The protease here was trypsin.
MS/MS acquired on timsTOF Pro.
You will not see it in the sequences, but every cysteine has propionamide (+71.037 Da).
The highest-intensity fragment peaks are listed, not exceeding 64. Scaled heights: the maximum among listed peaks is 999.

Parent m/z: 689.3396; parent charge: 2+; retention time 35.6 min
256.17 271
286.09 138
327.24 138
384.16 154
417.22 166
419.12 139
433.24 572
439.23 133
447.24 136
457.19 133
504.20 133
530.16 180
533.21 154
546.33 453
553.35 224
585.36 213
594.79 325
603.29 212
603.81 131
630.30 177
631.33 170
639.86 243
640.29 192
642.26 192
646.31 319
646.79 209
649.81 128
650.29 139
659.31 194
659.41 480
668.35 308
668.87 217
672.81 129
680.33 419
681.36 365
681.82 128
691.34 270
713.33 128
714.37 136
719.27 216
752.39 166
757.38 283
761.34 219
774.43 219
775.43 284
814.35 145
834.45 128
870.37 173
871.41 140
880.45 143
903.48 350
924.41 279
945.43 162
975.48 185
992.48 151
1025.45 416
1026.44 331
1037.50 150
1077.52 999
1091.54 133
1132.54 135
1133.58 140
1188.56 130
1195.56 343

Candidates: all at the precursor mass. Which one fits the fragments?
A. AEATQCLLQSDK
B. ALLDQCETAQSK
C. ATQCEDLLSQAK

ATQCEDLLSQAK, labeled C. For the b and y ions, the match counts are 1 for A, 2 for B and 9 for C.

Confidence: 99%
Assignments: internal-CED = 419.12, y4 = 433.24, b4-H2O = 457.19, internal-TQCE = 533.21, y5 = 546.33, y10-NH3²⁺ = 594.79, y10²⁺ = 603.29, y6 = 659.41, prec-H2O²⁺ = 680.33, b6 = 719.27, y7 = 774.43, b7-H2O = 814.35, y8 = 903.48, b8 = 945.43, y9 = 1077.52, y10-NH3 = 1188.56